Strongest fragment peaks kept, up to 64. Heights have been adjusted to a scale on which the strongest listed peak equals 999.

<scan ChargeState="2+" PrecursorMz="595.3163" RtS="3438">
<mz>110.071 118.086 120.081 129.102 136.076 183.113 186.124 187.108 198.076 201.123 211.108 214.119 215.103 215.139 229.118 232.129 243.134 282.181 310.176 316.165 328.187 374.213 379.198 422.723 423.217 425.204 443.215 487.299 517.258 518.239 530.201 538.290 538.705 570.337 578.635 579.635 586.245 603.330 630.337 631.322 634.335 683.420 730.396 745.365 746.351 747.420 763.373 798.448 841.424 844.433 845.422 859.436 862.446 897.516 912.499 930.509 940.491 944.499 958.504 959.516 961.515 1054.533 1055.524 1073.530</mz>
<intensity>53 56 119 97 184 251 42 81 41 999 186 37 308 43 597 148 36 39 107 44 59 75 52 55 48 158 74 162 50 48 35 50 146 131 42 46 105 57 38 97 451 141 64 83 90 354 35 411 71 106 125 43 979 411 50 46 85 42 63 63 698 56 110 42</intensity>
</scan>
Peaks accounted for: 118.086 -> y1 +V; 232.129 -> y2 +N; 487.299 -> y4 +RV; 634.335 -> y5 +M(+15.99); 747.420 -> y6 +I; 374.213 -> y6++; 862.446 -> y7 +D; 961.515 -> y8 +V; 229.118 -> b2 +EV; 328.187 -> b3 +V; 443.215 -> b4 +D; 859.436 -> b7 +IM(+15.99)R; 958.504 -> b8 +V; 214.119 -> y2-H2O; 215.103 -> y2-NH3; 570.337 -> y5-CH4SO; 683.420 -> y6-CH4SO; 730.396 -> y6-NH3; 798.448 -> y7-CH4SO; 844.433 -> y7-H2O; 845.422 -> y7-NH3; 422.723 -> y7-H2O++; 423.217 -> y7-NH3++; 897.516 -> y8-CH4SO; 211.108 -> b2-H2O; 310.176 -> b3-H2O; 425.204 -> b4-H2O; 538.290 -> b5-H2O; 841.424 -> b7-H2O; 940.491 -> b8-H2O; 1054.533 -> b9-H2O; 1055.524 -> b9-NH3; 201.123 -> a2; 930.509 -> a8; 517.258 -> int(M(+15.99)RVN)
Interpretation: EVVDIM(+15.99)RVNV 99%
Modified residues: oxidation on M6; Formula: C50H88N14O17S; Theoretical neutral mass: 1188.6173 Da; Explained intensity: 78%; Cleavages seen: 8 of 9; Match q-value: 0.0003; Observed mass: 1188.618 Da

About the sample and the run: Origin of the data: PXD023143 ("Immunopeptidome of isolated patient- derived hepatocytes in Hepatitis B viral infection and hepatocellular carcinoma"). The sample was sourced from Homo sapiens. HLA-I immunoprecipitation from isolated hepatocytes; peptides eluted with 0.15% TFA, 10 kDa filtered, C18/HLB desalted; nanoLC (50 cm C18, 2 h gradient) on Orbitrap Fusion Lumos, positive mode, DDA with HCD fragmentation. Conditions of this sample: extract: HLA-I bound peptides (immunoprecipitation). Protease digestion: not performed. Measured on Orbitrap Fusion Lumos (HCD).